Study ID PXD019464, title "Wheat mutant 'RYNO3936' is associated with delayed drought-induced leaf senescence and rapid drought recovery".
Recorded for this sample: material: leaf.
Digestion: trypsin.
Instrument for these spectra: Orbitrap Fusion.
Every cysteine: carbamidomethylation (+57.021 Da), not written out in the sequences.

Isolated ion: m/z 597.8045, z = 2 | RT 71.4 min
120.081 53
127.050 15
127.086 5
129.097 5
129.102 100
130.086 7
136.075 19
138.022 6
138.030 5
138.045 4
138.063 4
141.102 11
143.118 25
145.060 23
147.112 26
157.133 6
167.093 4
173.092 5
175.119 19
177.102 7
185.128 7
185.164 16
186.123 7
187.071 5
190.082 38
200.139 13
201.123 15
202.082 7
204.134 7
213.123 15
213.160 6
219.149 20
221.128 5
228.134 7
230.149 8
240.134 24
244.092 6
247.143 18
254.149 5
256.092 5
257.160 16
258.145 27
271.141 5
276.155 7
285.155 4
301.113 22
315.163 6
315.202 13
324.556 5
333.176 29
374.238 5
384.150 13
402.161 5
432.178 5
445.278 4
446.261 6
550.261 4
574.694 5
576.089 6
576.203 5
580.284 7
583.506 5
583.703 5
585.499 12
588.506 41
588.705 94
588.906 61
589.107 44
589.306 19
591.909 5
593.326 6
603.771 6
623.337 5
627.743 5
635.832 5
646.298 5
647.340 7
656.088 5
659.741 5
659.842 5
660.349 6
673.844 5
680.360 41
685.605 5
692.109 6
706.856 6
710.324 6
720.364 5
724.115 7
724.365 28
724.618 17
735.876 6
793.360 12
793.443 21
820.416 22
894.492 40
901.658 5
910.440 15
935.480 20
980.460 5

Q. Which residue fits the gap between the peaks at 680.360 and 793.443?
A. The step is 113.083; leucine or isoleucine (L/I) has residue mass 113.084 and matches it.

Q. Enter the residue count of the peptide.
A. 11 amino acid residues.

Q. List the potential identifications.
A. GADGTLKFEEK
Confidence: 0.99
Not ruled out: none

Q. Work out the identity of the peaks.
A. 147.11 [y1], 276.16 [y2], 680.36 [y5], 793.44 [y6], 894.49 [y7], 244.09 [b3], 301.11 [b4], 402.16 [b5], 129.10 [y1-H2O], 130.09 [y1-NH3], 258.15 [y2-H2O], 384.15 [b5-H2O], 120.08 [imm(F)]